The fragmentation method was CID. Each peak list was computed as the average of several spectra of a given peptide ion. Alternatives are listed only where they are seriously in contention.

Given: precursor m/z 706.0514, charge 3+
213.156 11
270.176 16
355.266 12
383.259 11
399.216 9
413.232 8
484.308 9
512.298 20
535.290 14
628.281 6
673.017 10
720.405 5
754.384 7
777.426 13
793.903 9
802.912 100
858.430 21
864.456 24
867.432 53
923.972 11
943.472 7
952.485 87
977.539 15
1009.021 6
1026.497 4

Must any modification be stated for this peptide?
No, nothing to report.

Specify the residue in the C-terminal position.
K (lysine).

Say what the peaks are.
b2 = 213.156, b3 = 270.176, a4 = 355.266, b4 = 383.259, internal IGIE = 413.232, a5 = 484.308, b5 = 512.298, y5 = 535.290, internal PSESNI = 628.281, y20+++ = 673.017, y7 = 720.405, y15++ = 754.384, y8 = 777.426, y16-H2O++ = 793.903, y16++ = 802.912, y17-H2O++ = 858.430, y9 = 864.456, y17++ = 867.432, y18++ = 923.972, y19-H2O++ = 943.472, y19++ = 952.485, y10 = 977.539, y20++ = 1009.021, b10 = 1026.497

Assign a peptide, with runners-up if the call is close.
VIGIEPSESNILSGGKPGPHK, 0.99